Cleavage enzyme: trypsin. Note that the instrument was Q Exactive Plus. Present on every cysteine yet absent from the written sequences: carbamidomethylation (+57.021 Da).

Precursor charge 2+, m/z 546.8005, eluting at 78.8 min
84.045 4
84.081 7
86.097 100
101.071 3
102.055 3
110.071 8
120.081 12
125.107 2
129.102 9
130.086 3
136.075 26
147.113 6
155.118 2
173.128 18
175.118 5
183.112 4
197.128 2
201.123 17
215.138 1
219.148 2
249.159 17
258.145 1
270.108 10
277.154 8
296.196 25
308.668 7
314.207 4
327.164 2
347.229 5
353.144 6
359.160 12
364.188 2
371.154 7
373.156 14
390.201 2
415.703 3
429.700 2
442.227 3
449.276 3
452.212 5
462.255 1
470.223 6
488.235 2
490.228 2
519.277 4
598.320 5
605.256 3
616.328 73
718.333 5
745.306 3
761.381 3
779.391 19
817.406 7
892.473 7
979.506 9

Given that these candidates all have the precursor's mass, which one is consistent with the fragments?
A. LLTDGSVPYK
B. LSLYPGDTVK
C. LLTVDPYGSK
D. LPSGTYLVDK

LSLYPGDTVK, option B.

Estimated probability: 99%
Peak labels:
m/z 147.113: y1
m/z 347.229: y3
m/z 462.255: y4
m/z 519.277: y5
m/z 616.328: y6
m/z 308.668: y6^2+
m/z 779.391: y7
m/z 390.201: y7^2+
m/z 892.473: y8
m/z 979.506: y9
m/z 201.123: b2
m/z 314.207: b3
m/z 129.102: y1-H2O
m/z 130.086: y1-NH3
m/z 598.320: y6-H2O
m/z 761.381: y7-H2O
m/z 183.112: b2-H2O
m/z 296.196: b3-H2O
m/z 173.128: a2
m/z 249.159: int LY-CO
m/z 270.108: int PGD
m/z 277.154: int LY
m/z 364.188: int SLY
m/z 371.154: int PGDT
m/z 470.223: int PGDTV
m/z 84.081: immonium K-NH3
m/z 86.097: immonium L/I
m/z 136.075: immonium Y